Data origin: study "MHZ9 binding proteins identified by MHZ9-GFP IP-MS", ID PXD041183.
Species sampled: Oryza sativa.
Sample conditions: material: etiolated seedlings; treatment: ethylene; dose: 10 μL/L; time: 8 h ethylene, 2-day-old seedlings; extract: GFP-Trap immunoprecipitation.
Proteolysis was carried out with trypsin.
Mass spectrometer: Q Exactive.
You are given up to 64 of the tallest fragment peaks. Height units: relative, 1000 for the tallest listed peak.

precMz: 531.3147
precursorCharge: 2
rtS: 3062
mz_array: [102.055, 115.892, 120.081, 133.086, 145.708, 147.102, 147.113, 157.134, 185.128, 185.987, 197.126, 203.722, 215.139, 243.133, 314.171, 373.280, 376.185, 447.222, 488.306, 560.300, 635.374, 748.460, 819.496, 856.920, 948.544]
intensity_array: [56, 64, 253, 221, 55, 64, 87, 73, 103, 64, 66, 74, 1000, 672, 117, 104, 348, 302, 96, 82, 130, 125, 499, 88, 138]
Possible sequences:
* IEALFDLIK, very high, 99%
Mods: none
Chemical formula: C51H84N10O14
Calculated monoisotopic mass: 1060.6168 Da
Precursor error: -1.9 ppm
Intensity explained: 84%
Bond coverage: 7 of 8
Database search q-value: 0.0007
Order taken from the database: none
What each peak is:
147.113 y1
373.280 y3
488.306 y4
635.374 y5
748.460 y6
819.496 y7
948.544 y8
243.133 b2
314.171 b3
215.139 a2
157.134 internal-AL-CO
185.128 internal-AL
376.185 internal-LFD
447.222 internal-ALFD
102.055 immonium E
120.081 immonium F